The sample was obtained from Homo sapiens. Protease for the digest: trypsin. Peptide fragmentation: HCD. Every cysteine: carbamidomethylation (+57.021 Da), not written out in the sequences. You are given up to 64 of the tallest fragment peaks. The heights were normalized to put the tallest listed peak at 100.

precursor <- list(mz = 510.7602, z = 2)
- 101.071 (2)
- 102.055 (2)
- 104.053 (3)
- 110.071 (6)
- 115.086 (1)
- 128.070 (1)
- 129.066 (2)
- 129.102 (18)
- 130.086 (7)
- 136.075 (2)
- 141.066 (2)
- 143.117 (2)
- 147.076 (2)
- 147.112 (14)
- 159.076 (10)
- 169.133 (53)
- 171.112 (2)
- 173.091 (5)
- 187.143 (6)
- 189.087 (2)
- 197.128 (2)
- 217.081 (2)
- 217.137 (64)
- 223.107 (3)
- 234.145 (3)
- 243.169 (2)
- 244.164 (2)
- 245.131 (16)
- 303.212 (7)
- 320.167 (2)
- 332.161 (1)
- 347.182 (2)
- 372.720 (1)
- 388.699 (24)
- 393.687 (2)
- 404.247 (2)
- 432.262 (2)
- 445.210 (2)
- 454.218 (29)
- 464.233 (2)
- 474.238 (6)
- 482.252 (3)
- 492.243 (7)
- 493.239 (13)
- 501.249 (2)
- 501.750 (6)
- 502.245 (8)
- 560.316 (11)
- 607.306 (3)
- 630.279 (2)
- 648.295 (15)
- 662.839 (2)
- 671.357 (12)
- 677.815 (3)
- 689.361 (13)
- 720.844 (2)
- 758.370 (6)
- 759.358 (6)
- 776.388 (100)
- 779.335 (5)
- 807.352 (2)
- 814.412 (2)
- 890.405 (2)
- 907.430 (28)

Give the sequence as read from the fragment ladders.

Neutral precursor mass: 1019.506 Da, from m/z 510.7602 at charge 2+.

Reading the y ions from the C-terminus, with water plus a proton (19.018) as the start:
y1 147.112: +128.094 = K
y2 303.212: +156.100 = R
y3 432.262: +129.050 = E
y4 560.316: +128.054 = Q
y5 689.361: +129.045 = E
y6 776.388: +87.027 = S
y7 907.430: +131.042 = M
The whole peptide (MH+) lies 113.08 above the last y ion, matching L/I

b ladder as read from the N-terminus, with a proton (1.007) as the base:
b2 245.131: +244.124 = possibly F + P, or L/I + M (order not shown)
b3 332.161: +87.030 = S

IMSEQERK matches; calculated mass 1019.507 Da. The masses do not tell L from I, so that choice is not read from the ladders.

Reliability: 99%
Assigned peaks:
Imm-Q 101.071
Imm-E 102.055
Imm-M 104.053
y1-H2O 129.102
y1-NH3 130.086
y1 147.112
internal SE-CO 189.087
internal SE 217.081
a2 217.137
b2 245.131
y2 303.212
b3 332.161
y6^2 388.699
y3 432.262
y7-H2O^2 445.210
y7^2 454.218
prec-H2O^2 501.750
prec-NH3^2 502.245
y4 560.316
y5-H2O 671.357
y5 689.361
y6-H2O 758.370
y6-NH3 759.358
y6 776.388
y7-NH3 890.405
y7 907.430